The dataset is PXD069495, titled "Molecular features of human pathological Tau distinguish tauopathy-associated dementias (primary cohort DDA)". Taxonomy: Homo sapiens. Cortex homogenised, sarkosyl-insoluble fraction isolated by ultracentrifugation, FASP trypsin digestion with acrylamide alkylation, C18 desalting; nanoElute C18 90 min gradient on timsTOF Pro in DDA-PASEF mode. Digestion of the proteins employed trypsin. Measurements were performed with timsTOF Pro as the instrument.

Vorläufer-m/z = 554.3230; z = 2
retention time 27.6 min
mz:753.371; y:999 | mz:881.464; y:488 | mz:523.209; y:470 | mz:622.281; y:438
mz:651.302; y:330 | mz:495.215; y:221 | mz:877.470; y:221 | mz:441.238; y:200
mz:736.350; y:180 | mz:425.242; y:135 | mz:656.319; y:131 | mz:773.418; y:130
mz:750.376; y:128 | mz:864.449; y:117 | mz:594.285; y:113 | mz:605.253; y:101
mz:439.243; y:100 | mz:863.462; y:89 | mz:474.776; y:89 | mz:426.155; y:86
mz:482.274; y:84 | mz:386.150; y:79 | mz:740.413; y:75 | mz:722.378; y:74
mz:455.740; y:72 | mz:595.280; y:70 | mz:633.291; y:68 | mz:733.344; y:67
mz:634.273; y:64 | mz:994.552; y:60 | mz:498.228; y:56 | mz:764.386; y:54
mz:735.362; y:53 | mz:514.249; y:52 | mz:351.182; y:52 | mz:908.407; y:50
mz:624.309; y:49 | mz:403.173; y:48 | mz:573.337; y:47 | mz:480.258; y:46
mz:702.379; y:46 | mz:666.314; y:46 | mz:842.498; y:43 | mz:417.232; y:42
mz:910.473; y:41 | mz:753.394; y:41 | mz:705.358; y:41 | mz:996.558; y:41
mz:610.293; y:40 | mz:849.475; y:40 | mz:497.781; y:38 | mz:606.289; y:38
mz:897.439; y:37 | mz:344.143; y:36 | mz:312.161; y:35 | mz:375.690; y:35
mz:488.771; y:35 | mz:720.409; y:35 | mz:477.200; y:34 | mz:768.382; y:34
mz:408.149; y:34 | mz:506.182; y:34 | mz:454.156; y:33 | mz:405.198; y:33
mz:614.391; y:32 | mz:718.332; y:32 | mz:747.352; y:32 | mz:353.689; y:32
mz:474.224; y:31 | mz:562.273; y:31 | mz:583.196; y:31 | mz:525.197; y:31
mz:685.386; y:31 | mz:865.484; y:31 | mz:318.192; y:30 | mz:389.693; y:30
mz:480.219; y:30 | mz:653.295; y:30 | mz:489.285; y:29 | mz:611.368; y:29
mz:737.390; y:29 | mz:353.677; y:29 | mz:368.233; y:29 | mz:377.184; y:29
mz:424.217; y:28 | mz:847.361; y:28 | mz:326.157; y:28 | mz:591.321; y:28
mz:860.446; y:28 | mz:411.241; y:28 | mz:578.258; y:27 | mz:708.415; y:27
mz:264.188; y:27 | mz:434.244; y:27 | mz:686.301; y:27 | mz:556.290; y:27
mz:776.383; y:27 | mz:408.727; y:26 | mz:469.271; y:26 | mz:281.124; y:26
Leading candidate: IIKPC(+71.04)NHVL
Certainty: 0.99
Calculated mass: 1106.6270 Da | Precursor mass error: +4.0 ppm | Matched intensity: 51% | Bond coverage: 8 of 8 | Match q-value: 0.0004 | Precursor neutral mass: 1106.631 Da | Peptide ends: one end was not made by the enzyme
Peaks accounted for: 753.371 y6; 881.464 y7; 523.209 internal PC(+71.04)NH; 622.281 internal PC(+71.04)NHV; 877.470 b7; 441.238 y7(2+); 736.350 y6-NH3; 656.319 y5; 864.449 y7-NH3; 439.243 b7(2+); 426.155 internal C(+71.04)NH; 482.274 y4; 386.150 internal PC(+71.04)N; 740.413 b6; 994.552 y8; 514.249 internal KPC(+71.04)N; 480.258 b8-NH3(2+); 849.475 a7; 497.781 y8(2+); 488.771 b8(2+); 368.233 y3; 377.184 y6(2+); 860.446 b7-NH3